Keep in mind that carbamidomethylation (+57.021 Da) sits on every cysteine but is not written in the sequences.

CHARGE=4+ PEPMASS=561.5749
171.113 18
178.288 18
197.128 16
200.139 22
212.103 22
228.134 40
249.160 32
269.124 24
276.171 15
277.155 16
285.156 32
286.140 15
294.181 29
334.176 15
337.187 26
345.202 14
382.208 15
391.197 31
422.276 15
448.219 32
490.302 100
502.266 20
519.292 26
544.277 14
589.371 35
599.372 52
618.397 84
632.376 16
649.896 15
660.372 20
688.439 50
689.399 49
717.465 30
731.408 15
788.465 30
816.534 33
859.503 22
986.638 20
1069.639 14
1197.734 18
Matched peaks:
- y2 +FK, 294.181
- y3 2+ +V, 197.128
- y4 +P, 490.302
- y5 +V, 589.371
- y6 +V, 688.439
- y10, 1069.639
- b4, 519.292
- b5 +I, 632.376
- b6 +G, 689.399
- b6 2+, 345.202
- b7 +V, 788.465
- b8 +A, 859.503
- y2-H2O, 276.171
- y2-NH3, 277.155
- b4-NH3, 502.266
- int GVA, 228.134
- int PNG, 269.124
- int NIG, 285.156
- int AVD, 286.140
- int PNGL, 382.208
- int YIN, 391.197
Candidate: KYINIGVAVDTPNGLVVPVFK (confident, 99%)
Modifications: none
Error: -0.9 ppm
Matched intensity: 55%
Bonds covered: 11 of 20
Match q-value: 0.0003
From protein: Dihydrolipoyllysine-residue acetyltransferase component of pyruvate dehydrogenase complex (aceF, P06959)
Residues: 492-512
Protein's organism: Escherichia coli

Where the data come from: Biological source: Escherichia coli. Recorded for this sample: run type: fraction series; strain: K12; material: affinity pull-down eluate from cell lysate; genotype: SPA-tagged yacL; treatment: anti-FLAG pull-down, bait YacL; extract: sulfo-SDA crosslinked tryptic peptides, peptide size exclusion fraction; fraction: SEC fraction 08. Proteolysis was carried out with trypsin. Instrument for these spectra: Orbitrap Fusion Lumos.